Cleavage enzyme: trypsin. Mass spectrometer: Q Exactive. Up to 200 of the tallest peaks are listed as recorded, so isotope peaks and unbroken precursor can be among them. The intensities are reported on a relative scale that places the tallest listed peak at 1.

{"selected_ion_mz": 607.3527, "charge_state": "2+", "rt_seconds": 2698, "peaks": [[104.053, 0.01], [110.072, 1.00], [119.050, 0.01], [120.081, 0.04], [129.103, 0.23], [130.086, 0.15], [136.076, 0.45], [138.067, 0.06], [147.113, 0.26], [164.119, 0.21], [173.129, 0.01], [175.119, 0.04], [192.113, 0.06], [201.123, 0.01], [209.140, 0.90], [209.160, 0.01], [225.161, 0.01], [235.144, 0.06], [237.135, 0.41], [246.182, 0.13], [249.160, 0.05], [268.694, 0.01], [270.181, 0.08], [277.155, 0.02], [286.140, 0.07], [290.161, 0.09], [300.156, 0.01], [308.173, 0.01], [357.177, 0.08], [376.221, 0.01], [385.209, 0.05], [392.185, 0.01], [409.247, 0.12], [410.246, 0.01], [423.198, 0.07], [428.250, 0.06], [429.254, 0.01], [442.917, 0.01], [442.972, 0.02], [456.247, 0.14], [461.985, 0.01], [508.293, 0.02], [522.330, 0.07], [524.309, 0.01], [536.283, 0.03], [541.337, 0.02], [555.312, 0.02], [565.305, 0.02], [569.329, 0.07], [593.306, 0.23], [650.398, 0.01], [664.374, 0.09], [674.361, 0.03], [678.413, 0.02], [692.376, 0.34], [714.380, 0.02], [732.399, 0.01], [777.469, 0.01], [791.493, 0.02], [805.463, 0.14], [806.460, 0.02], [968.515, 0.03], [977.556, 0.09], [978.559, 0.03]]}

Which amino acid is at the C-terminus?
That is lysine (K).

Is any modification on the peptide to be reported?
No, none to report.

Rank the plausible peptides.
HVADLGVLYVK - 99%

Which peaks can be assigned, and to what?
110.072 = H immonium | 209.140 = a2 | 136.076 = Y immonium | 237.135 = b2 | 692.376 = b7 | 147.113 = y1 | 593.306 = b6 | 129.103 = y1-H2O | 130.086 = y1-NH3 | 805.463 = b8 | 246.182 = y2 | 409.247 = y3 | 977.556 = y9 | 290.161 = b3-H2O | 664.374 = a7 | 270.181 = internal LGV | 357.177 = internal ADLG | 522.330 = y4 | 286.140 = internal VAD | 423.198 = b4 | 249.160 = internal LY-CO | 385.209 = internal DLGV | 968.515 = b9 | 536.283 = b5 | 978.559 = y9 isotope | 674.361 = b7-H2O | 277.155 = internal LY | 806.460 = b8 isotope | 678.413 = y6 | 508.293 = a5 | 791.493 = y7 | 777.469 = a8 | 300.156 = internal ADL | 308.173 = b3 | 376.221 = internal VLY | 410.246 = y3 isotope